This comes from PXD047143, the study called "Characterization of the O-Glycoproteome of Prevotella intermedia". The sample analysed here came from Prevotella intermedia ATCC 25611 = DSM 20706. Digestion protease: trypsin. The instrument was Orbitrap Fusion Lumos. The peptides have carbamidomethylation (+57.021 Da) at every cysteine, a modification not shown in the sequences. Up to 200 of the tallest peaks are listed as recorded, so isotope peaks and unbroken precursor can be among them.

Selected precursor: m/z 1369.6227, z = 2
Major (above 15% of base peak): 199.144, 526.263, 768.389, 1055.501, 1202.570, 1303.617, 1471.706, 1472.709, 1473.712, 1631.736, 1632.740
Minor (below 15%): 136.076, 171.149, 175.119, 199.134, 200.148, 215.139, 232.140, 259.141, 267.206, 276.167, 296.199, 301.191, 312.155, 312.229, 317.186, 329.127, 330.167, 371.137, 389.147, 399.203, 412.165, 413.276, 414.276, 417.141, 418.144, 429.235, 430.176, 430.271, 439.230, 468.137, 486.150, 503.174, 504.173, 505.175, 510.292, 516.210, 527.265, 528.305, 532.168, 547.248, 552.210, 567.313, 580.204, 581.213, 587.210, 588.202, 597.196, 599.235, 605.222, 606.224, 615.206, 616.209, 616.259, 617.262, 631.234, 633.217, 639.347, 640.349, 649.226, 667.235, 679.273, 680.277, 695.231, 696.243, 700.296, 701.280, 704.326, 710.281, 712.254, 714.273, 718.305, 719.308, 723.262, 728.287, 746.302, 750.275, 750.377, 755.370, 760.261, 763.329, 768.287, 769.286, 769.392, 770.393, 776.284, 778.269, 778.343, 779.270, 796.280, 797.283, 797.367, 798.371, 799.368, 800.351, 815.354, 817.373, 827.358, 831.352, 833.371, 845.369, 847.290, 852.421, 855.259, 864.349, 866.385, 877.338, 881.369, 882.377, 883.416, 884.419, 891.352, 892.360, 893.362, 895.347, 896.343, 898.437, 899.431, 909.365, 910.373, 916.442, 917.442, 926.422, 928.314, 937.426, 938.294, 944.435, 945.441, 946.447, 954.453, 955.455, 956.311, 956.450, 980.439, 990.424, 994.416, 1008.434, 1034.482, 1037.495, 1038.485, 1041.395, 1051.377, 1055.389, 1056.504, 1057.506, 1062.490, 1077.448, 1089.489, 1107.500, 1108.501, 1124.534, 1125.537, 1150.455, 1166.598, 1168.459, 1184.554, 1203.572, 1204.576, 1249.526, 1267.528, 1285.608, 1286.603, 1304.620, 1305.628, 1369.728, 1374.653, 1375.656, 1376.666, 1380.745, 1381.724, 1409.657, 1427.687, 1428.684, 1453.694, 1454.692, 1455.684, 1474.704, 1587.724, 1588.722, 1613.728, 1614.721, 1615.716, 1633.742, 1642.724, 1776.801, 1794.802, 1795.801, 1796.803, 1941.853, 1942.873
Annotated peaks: 136.076 = imm(Y), 171.149 = a2, 175.119 = y1, 199.144 = b2, 200.148 = b2 isotope, 215.139 = int LT, 259.141 = y2-17, 276.167 = y2, 312.155 = int LTD-18, 312.229 = b3, 329.127 = int CPA, 330.167 = int LTD, 413.276 = b4, 417.141 = int GN[Ammonia-loss]DF, 418.144 = int GN[Ammonia-loss]DF isotope, 429.235 = int VLTD, 430.176 = int CPAT, 439.230 = y3, 510.292 = b5-18, 526.263 = y4, 527.265 = y4 isotope, 528.305 = b5, 567.313 = b6-18, 639.347 = y5, 640.349 = y5 isotope, 750.377 = y6-18, 768.389 = y6, 769.392 = y6 isotope, 770.393 = y6 2nd isotope, 797.367 = b8, 798.371 = b8 isotope, 866.385 = y7-17, 883.416 = y7, 884.419 = y7 isotope, 916.442 = a9, 917.442 = a9 isotope, 926.422 = b9-18, 937.426 = y8-17, 944.435 = b9, 945.441 = b9 isotope, 954.453 = y8, 955.455 = y8 isotope, 1037.495 = y9-18, 1055.501 = y9, 1056.504 = y9 isotope, 1057.506 = y9 2nd isotope, 1089.489 = b10-18, 1107.500 = b10, 1108.501 = b10 isotope, 1184.554 = y10-18, 1202.570 = y10, 1203.572 = y10 isotope, 1204.576 = y10 2nd isotope, 1249.526 = b11-18, 1267.528 = b11, 1285.608 = y11-18, 1286.603 = y11-18 isotope, 1303.617 = y11, 1304.620 = y11 isotope, 1305.628 = y11 2nd isotope, 1374.653 = y12, 1375.656 = y12 isotope, 1376.666 = y12 2nd isotope, 1453.694 = y13-18, 1454.692 = y13-18 isotope, 1455.684 = y13-18 2nd isotope, 1471.706 = y13, 1472.709 = y13 isotope, 1473.712 = y13 2nd isotope, 1474.704 = y13 3rd isotope, 1613.728 = y14-18, 1614.721 = y14-17, 1615.716 = y14-17 isotope, 1631.736 = y14, 1632.740 = y14 isotope, 1633.742 = y14 2nd isotope, 1776.801 = y15-18, 1794.802 = y15, 1795.801 = y15 isotope, 1796.803 = y15 2nd isotope
Putative peptide: VVLTDGN[Ammonia-loss]DFYCPATFTADEISYTR, probability 0.70
Neutral mass: 2737.231 Da